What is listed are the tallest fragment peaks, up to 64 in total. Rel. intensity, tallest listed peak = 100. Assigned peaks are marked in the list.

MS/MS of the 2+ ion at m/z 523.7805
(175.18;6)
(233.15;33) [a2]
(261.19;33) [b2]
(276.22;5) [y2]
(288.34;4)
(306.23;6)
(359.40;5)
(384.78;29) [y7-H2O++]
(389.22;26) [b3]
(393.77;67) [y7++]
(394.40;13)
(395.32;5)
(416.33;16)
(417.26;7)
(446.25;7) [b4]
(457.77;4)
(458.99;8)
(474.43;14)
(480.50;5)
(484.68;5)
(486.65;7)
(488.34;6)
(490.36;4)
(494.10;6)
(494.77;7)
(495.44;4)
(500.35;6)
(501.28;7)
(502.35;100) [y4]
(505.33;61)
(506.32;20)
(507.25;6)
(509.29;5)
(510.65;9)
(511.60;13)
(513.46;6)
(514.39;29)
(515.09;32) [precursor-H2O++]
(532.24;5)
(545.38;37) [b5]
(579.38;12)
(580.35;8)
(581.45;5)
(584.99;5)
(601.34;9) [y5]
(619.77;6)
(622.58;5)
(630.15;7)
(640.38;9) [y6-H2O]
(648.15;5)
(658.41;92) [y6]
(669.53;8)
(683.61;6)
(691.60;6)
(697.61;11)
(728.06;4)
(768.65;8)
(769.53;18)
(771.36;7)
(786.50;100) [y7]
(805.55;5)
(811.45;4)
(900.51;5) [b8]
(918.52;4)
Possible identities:
- FIQGVPEEK (prob. 99%)
Modified residues: none | Theoretical neutral mass: 1045.5444 Da | Precursor error: +1.9 ppm | Intensity explained: 57% | Bonds covered: 6 of 8 | Precursor neutral mass: 1045.546 Da | Residues the ladder does not order: F1-I2, P6-E7

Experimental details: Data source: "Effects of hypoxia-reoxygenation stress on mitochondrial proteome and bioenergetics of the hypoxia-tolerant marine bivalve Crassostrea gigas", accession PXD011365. The sample material stems from Magallana gigas. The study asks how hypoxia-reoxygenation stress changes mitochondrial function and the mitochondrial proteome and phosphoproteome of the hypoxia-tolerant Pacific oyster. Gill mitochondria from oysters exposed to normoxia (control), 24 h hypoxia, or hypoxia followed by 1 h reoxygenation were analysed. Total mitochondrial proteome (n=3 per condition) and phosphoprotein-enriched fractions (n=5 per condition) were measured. The sample: material: gill mitochondria. The protease here was trypsin. Note that fragmentation was by CID. MS2 resolution: low (0.5 m/z tolerance).